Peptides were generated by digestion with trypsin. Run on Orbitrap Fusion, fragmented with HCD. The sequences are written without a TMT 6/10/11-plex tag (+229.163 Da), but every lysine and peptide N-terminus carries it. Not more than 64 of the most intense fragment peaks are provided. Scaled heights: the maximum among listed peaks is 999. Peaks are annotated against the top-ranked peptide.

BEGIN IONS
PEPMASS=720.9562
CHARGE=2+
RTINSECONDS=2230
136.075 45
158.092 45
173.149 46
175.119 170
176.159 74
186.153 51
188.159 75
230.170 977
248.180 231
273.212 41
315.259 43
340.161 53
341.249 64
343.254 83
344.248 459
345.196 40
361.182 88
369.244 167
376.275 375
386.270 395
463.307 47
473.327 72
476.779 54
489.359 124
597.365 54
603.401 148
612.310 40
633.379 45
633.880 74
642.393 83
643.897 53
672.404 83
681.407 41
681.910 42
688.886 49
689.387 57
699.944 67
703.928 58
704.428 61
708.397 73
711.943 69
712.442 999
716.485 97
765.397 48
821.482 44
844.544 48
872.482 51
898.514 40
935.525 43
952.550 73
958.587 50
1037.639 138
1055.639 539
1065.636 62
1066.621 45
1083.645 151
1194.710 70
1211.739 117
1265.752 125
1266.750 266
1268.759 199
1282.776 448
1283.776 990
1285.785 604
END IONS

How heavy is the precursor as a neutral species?
A neutral mass of 1439.898 Da follows from (m/z − 1.00728) × 2.

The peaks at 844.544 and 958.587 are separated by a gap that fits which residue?
The match is asparagine (N): gap 114.043, residue mass 114.043.

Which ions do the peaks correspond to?
230.170 = intact tag | 340.161 = int PNQ | 376.275 = y1+ | 386.270 = b1+ | 476.779 = b6++ | 489.359 = y2+ | 597.365 = b3+ | 603.401 = y3+ | 708.397 = b4-NH3+ | 711.943 = p-H2O++ | 712.442 = p-NH3++ | 716.485 = y4+ | 821.482 = b5-NH3+ | 844.544 = y5+ | 935.525 = b6-NH3+ | 952.550 = b6+ | 958.587 = y6+ | 1037.639 = a7+ | 1055.639 = y7+ | 1065.636 = b7+

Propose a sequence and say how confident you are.
RPNQLNLK
Match confidence: 99%

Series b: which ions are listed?
b1, b3, b6 and b7.

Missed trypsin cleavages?
It has none.